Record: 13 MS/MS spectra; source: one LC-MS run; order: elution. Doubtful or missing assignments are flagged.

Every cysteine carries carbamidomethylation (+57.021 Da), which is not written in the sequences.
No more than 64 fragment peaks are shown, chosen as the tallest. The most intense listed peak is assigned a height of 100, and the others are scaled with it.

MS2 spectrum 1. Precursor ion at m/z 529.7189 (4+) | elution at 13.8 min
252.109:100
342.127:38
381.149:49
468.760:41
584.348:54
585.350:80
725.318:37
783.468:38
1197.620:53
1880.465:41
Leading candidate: NHEESNANMNNHNSFNDK (60%)
Annotation: 252.109 (b2) | 381.149 (b3)

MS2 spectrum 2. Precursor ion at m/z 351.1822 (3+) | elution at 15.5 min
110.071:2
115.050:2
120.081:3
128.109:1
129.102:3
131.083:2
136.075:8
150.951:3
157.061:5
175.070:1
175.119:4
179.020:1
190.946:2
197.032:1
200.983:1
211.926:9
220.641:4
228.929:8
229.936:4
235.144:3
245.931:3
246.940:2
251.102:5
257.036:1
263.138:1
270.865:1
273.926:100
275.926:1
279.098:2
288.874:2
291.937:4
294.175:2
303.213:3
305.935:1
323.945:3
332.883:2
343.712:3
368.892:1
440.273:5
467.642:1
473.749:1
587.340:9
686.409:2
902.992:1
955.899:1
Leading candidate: SDYVFHKR (98%)
Matched intensity: 21%
Annotation: 587.340 (y4) | 136.075 (imm Y) | 440.273 (y3) | 220.641 (y3 2+) | 175.119 (y1) | 120.081 (imm F) | 303.213 (y2) | 343.712 (y5 2+) | 110.071 (imm H) | 294.175 (y4 2+) | 686.409 (y5) | 175.070 (a2) | 473.749 (y7-H2O 2+)

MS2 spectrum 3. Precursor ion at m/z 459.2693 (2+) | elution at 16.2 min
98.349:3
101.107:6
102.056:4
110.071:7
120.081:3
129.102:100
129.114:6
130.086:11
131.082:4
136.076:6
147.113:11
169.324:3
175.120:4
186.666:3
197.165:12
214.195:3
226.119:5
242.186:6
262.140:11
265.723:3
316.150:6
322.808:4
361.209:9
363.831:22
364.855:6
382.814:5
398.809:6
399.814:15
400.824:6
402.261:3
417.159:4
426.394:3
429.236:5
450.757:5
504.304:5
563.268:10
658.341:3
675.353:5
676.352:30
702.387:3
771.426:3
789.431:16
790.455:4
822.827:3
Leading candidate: KIISDVDK (99%)
Matched intensity: 60%
Annotation: 129.102 (y1-H2O) | 676.352 (y6) | 789.431 (y7) | 147.113 (y1) | 130.086 (y1-NH3) | 262.140 (y2) | 563.268 (y5) | 361.209 (y3) | 101.107 (a1) | 316.150 (internal-ISD) | 242.186 (b2) | 429.236 (internal-IISD) | 450.757 (parent-NH3 2+) | 417.159 (internal-SDVD) | 658.341 (y6-H2O) | 771.426 (b7)

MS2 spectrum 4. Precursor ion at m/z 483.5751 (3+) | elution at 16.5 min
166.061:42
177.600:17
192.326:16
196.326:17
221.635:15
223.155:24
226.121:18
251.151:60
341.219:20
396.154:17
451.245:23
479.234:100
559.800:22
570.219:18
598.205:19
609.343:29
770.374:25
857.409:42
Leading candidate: IHNNISDEEHIK (90%)
Matched intensity: 51%
Annotation: 479.234 (b4) | 251.151 (b2) | 857.409 (y7) | 770.374 (y6) | 223.155 (a2) | 396.154 (internal-EEH)

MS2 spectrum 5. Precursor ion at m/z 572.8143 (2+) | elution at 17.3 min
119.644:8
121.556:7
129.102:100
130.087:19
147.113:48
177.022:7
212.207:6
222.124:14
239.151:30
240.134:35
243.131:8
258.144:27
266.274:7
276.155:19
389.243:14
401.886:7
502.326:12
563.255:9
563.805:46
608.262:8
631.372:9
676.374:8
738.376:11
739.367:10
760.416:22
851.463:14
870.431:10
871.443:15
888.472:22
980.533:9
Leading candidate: QKQEELLEK (99%)
Matched intensity: 81%
Annotation: 129.102 (y1-H2O) | 147.113 (y1) | 563.805 (parent-H2O 2+) | 240.134 (b2-NH3) | 239.151 (b2-H2O) | 258.144 (y2-H2O) | 760.416 (y6) | 888.472 (y7) | 276.155 (y2) | 130.087 (y1-NH3) | 871.443 (y7-NH3) | 389.243 (y3) | 851.463 (b7-H2O) | 502.326 (y4) | 738.376 (b6-H2O) | 739.367 (b6-NH3) | 631.372 (y5)

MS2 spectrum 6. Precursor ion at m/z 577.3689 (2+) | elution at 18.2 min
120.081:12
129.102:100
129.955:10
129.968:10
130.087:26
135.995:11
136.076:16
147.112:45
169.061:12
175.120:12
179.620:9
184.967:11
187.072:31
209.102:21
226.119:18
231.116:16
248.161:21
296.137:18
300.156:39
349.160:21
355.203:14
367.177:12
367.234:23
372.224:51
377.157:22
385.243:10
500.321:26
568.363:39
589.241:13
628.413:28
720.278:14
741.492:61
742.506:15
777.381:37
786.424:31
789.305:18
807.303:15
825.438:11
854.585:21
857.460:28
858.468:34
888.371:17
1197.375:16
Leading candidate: EGLILKKPQK (99%)
Matched intensity: 49%
Annotation: 129.102 (y1-H2O) | 741.492 (y6) | 372.224 (y3) | 147.112 (y1) | 300.156 (b3) | 568.363 (parent-H2O 2+) | 187.072 (b2) | 628.413 (y5) | 500.321 (y4) | 130.087 (y1-NH3) | 854.585 (y7) | 355.203 (y3-NH3) | 169.061 (b2-H2O)

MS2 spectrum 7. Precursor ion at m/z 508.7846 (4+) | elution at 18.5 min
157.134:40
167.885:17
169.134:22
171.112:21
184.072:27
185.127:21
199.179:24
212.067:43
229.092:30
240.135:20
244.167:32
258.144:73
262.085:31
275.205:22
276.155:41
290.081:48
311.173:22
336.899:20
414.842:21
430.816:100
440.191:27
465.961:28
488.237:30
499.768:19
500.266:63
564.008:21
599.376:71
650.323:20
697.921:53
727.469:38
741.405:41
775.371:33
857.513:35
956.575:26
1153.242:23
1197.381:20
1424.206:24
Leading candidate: NNNPPTPVNKVIKKPDEK (90%)
Matched intensity: 32%
Annotation: 258.144 (y2-H2O) | 697.921 (y12 2+) | 212.067 (b2-NH3) | 276.155 (y2) | 857.513 (y7) | 229.092 (b2) | 488.237 (y4) | 440.191 (b4) | 956.575 (y8) | 311.173 (internal-PVN) | 564.008 (y15 3+)

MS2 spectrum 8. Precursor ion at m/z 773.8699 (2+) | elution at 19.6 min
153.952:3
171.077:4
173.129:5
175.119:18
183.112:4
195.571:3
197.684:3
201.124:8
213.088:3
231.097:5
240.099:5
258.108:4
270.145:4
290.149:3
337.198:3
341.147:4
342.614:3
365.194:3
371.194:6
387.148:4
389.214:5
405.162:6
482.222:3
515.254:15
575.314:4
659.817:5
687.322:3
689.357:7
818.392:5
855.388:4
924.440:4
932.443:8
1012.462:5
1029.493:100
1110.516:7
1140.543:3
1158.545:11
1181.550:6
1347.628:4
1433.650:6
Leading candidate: ISSTEPNENSVVDR (99%)
Matched intensity: 71%
Annotation: 1029.493 (y9) | 175.119 (y1) | 515.254 (y9 2+) | 201.124 (b2) | 932.443 (y8) | 689.357 (y6) | 405.162 (internal-SSTE) | 1433.650 (y13) | 371.194 (b4-H2O) | 231.097 (internal-TE) | 389.214 (y3) | 173.129 (a2) | 1012.462 (y9-NH3) | 183.112 (b2-H2O) | 270.145 (b3-H2O) | 341.147 (internal-EPN) | 575.314 (y5) | 213.088 (internal-TE-H2O) | 290.149 (y2)

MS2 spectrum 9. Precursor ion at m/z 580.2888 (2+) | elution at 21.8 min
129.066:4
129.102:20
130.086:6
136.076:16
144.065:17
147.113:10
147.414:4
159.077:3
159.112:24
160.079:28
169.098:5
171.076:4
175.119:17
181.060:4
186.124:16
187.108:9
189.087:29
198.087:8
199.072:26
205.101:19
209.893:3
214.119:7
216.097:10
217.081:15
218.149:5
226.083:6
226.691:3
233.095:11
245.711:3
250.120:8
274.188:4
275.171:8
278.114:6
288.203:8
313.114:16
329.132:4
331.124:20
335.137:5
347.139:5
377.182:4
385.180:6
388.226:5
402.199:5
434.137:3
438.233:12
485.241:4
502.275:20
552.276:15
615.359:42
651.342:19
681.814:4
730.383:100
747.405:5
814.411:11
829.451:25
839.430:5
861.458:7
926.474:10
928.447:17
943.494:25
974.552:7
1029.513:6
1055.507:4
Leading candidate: DTNVDLNNVR (99%)
Matched intensity: 51%
Annotation: 730.383 (y6) | 615.359 (y5) | 189.087 (a2) | 199.072 (b2-H2O) | 943.494 (y8) | 829.451 (y7) | 502.275 (y4) | 331.124 (b3) | 175.119 (y1) | 313.114 (b3-H2O) | 186.124 (internal-NV-CO) | 217.081 (b2) | 216.097 (internal-TN) | 926.474 (y8-NH3) | 198.087 (internal-TN-H2O) | 214.119 (internal-NV) | 388.226 (y3) | 274.188 (y2) | 485.241 (y4-NH3)
Probable second peptide in the scan: MTNYVNYGAK (2+), giving 147.113 (y1) | 218.149 (y2) | 233.095 (b2) | 275.171 (y3) | 347.139 (b3) | 438.233 (y4) | 552.276 (y5) | 651.342 (y6) | 814.411 (y7) | 928.447 (y8)

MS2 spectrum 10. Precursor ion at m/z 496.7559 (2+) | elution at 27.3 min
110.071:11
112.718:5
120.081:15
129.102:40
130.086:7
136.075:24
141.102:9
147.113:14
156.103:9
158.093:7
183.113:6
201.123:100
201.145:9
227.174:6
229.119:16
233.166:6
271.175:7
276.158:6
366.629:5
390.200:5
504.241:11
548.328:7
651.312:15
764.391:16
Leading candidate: DILFNNEK (99%)
Matched intensity: 71%
Annotation: 201.123 (a2) | 129.102 (y1-H2O) | 229.119 (b2) | 764.391 (y6) | 120.081 (imm F) | 651.312 (y5) | 147.113 (y1) | 504.241 (y4) | 130.086 (y1-NH3) | 276.158 (y2) | 227.174 (internal-IL) | 390.200 (y3)

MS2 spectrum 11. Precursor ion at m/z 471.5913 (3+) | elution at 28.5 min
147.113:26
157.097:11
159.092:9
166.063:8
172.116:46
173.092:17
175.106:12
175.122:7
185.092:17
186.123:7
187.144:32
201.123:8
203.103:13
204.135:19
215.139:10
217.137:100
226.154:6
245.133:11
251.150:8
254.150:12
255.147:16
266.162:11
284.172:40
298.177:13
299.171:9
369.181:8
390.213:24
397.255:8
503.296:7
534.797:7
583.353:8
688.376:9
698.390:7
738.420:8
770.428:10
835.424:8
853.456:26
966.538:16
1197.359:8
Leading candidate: MITTLDNNIIHK (99%)
Matched intensity: 43%
Annotation: 217.137 (a2) | 284.172 (y2) | 147.113 (y1) | 853.456 (y7) | 390.213 (y10 3+) | 966.538 (y8) | 245.133 (b2) | 266.162 (y2-H2O) | 738.420 (y6) | 397.255 (y3)

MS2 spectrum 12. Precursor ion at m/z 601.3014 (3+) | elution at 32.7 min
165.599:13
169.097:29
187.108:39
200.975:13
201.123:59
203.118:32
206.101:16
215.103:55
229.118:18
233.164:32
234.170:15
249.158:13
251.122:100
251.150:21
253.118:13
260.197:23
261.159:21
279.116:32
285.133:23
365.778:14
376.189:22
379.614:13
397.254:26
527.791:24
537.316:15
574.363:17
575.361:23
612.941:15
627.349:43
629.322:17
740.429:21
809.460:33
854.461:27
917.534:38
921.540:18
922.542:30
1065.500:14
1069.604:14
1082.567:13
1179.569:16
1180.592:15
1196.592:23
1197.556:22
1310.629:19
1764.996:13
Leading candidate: VDIFMNNNNLTEHIK (99%)
Matched intensity: 30%
Annotation: 215.103 (b2) | 627.349 (y5) | 187.108 (a2) | 854.461 (y7) | 397.254 (y3) | 260.197 (y2) | 1196.592 (y10) | 376.189 (internal-DIF) | 740.429 (y6) | 1310.629 (y11-NH3) | 1179.569 (y10-NH3) | 1082.567 (y9)

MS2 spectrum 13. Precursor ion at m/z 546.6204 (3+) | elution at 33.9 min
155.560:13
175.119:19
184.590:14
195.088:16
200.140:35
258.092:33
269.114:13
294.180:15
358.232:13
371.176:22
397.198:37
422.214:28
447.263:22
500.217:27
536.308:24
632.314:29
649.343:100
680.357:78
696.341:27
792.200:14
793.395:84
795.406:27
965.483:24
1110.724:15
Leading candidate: NIGHIGGPVPCIEFK (90%)
Matched intensity: 65%
Annotation: 649.343 (b7) | 793.395 (y6) | 397.198 (y6 2+) | 200.140 (a2) | 258.092 (internal-PC) | 632.314 (b7-NH3) | 422.214 (b4) | 696.341 (y5) | 500.217 (internal-PCIE) | 536.308 (y4) | 371.176 (internal-PCI) | 195.088 (internal-GH) | 294.180 (y2)

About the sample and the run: Conditions of this sample: organism: Plasmodium falciparum. Digestion: trypsin. The peptide ions were fragmented by HCD.